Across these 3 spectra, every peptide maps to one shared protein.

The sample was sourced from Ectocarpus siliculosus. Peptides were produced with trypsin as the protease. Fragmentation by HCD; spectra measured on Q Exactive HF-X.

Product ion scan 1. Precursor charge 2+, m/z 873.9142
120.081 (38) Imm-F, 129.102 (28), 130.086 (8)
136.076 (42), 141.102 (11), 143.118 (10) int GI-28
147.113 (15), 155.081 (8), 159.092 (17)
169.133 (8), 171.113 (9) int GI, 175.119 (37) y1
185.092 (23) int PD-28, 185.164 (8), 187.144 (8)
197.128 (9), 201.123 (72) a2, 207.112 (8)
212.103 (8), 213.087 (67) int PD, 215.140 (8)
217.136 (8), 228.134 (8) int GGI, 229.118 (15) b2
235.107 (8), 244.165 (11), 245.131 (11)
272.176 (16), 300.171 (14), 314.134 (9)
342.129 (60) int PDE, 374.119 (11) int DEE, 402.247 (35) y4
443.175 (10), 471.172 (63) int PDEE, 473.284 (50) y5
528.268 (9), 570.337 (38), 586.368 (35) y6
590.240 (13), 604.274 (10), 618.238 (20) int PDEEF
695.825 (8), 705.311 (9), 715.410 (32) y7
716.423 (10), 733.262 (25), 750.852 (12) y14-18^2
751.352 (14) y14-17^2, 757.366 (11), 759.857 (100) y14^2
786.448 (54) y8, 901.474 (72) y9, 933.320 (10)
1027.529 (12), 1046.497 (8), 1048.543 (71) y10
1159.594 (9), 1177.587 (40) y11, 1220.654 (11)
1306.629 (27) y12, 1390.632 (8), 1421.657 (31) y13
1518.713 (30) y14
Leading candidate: DIPDEEFDAEIAGGIR
Reliability: almost certain, 99%

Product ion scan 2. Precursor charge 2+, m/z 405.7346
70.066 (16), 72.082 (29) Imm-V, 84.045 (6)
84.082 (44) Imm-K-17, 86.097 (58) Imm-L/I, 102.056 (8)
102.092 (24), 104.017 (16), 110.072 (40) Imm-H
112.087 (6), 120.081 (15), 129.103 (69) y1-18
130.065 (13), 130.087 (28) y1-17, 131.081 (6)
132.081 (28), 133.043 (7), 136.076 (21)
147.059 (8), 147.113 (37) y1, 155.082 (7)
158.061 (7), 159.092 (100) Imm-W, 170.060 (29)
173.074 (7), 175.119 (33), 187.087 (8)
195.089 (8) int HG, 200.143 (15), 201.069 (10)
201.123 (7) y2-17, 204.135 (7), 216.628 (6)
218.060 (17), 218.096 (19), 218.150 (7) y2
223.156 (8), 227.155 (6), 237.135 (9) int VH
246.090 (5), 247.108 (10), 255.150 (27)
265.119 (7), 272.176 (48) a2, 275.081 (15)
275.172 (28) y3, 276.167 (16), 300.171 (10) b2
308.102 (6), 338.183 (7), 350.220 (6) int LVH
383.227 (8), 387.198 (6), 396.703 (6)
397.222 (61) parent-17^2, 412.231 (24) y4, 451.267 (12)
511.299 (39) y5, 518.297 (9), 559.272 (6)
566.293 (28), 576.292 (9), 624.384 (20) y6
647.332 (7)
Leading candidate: WLVHGAK
Reliability: almost certain, 99%

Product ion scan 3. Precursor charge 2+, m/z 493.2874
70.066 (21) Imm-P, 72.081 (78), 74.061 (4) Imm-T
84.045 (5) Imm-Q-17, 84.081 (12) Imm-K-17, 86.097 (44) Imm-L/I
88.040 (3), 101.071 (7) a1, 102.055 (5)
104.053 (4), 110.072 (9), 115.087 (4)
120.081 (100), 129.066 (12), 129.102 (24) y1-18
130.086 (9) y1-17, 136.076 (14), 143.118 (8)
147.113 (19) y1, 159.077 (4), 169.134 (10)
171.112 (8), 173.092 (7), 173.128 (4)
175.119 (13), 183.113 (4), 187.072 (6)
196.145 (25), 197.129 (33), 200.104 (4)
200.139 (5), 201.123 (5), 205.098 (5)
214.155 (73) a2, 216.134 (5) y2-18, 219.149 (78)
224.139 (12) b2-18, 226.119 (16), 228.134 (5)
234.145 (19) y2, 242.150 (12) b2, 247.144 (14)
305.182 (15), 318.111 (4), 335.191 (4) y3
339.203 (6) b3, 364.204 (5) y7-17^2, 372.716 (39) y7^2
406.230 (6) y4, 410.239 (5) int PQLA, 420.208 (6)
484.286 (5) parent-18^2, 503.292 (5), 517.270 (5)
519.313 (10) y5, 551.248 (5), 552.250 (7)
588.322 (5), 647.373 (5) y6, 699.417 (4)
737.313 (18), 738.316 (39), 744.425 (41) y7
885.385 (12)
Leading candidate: QIPQLATSK
Reliability: almost certain, 99%
Probably co-isolated: VFGEMDASK (2+, m/z 492.23): 247.14 = b2, 305.18 = y3, 420.21 = y4, 551.25 = y5, 737.31 = y7

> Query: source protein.
Metacaspase (Esi_0024_0077, D8LJ59).

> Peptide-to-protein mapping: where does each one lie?
DIPDEEFDAEIAGGIR (54-69), QIPQLATSK (139-147), WLVHGAK (231-237).

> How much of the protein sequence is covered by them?
32 of 354 residues covered (9%).